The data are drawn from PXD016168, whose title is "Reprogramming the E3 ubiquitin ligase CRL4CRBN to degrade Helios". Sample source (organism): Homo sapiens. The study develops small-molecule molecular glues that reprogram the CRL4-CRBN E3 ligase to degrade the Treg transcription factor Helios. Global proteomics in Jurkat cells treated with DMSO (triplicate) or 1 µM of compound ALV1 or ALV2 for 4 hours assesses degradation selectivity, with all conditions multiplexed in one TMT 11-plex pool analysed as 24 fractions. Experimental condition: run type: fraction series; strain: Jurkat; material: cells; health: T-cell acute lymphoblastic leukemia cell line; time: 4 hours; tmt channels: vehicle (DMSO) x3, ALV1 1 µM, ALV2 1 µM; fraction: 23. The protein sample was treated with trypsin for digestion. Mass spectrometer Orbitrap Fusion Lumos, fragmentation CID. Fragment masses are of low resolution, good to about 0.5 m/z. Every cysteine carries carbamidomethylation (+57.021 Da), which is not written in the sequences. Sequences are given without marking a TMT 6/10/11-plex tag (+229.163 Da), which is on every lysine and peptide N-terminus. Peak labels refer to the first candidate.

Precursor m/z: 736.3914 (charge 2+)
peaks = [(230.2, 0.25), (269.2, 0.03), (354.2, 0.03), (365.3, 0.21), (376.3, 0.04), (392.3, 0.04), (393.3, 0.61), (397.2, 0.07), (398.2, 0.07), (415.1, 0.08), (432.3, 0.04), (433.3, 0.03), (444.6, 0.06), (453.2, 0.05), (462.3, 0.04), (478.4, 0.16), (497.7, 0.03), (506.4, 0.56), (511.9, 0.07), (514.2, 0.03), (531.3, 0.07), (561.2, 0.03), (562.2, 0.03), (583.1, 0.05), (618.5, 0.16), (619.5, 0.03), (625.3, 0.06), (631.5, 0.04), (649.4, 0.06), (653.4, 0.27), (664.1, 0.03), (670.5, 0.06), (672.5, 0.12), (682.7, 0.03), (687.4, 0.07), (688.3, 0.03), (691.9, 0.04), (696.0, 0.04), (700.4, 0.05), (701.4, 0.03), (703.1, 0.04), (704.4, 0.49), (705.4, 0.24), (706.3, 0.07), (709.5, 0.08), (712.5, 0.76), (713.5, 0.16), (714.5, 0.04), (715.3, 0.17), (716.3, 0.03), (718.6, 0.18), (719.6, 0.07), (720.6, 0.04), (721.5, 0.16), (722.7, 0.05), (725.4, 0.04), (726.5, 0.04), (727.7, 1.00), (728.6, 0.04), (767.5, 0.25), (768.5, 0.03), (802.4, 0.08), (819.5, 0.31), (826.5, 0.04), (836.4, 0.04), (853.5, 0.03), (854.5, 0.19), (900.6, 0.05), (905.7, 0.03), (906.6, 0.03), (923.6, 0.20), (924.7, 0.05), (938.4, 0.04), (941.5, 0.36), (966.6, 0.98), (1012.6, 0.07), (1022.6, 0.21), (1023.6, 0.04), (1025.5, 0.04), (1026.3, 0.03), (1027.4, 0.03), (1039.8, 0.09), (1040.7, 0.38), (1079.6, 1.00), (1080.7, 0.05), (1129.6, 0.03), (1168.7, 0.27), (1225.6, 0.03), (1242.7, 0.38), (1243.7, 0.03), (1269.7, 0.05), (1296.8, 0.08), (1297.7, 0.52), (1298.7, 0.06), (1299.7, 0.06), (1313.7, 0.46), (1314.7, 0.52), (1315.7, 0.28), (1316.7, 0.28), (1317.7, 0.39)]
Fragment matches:
mz,ion
432.3,y3 +QER
531.3,y4 +V
618.5,y5 +S
705.4,y6 +S
819.5,y7 +N
966.6,y8 +F
1079.6,y9 +I
393.3,b1 +Y
506.4,b2 +I
653.4,b3 +F
767.5,b4 +N
854.5,b5 +S
941.5,b6 +S
1040.7,b7 +V
1168.7,b8 +Q
1297.7,b9 +E
687.4,y6-18
802.4,y7-17
836.4,b5-18
923.6,b6-18
1022.6,b7-18
365.3,a1
478.4,a2
826.5,a5
1269.7,a9
727.7,precursor-18^2
619.5,y5 13C
706.3,y6 13C
768.5,b4 13C
1080.7,y9 13C
1298.7,b9 13C
Call: YIFNSSVQER - confident
PTMs: only the fixed ones; Chemical formula: C63[13C]4H103N16[15N]O20; Monoisotopic mass: 1470.7670 Da; Precursor mass error: +0.9 ppm; Explained intensity: 55%; Bond coverage: 9 of 9; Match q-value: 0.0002; From protein: SCL-interrupting locus protein (STIL, Q15468); Position in protein: 282-291; Species: Homo sapiens; Order not shown by the fragments: none